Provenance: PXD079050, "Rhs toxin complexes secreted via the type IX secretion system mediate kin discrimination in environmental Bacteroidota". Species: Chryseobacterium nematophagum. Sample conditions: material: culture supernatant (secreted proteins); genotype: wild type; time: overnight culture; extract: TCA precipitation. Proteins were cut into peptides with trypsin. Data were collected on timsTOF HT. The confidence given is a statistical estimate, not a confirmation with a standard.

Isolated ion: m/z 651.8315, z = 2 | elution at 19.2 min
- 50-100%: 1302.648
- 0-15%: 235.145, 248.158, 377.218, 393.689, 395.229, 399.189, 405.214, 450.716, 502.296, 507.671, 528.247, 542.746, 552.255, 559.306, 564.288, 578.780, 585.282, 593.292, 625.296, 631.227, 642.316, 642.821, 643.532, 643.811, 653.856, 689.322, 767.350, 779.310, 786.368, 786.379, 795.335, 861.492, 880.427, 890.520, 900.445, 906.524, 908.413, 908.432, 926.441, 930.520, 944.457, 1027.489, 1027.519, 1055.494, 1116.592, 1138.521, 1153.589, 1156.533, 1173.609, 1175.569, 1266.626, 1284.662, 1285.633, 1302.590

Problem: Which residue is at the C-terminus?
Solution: K = lysine.

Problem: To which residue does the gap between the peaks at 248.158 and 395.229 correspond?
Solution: The spacing comes out at 147.071. That corresponds to phenylalanine (F), residue mass 147.068.

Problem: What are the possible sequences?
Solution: ERHENEIFTK (almost certain, 99%)

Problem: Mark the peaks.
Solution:
- p, 1302.648
- b6, 795.335
- p-H2O^2+, 642.821
- y9, 1173.609
- b8^2+, 528.247
- b7, 908.413
- y3, 395.229
- b9-H2O, 1138.521
- b8, 1055.494
- a8, 1027.489
- b9, 1156.533
- y7, 880.427
- b9^2+, 578.780
- y2, 248.158
- y3-H2O, 377.218
- b4, 552.255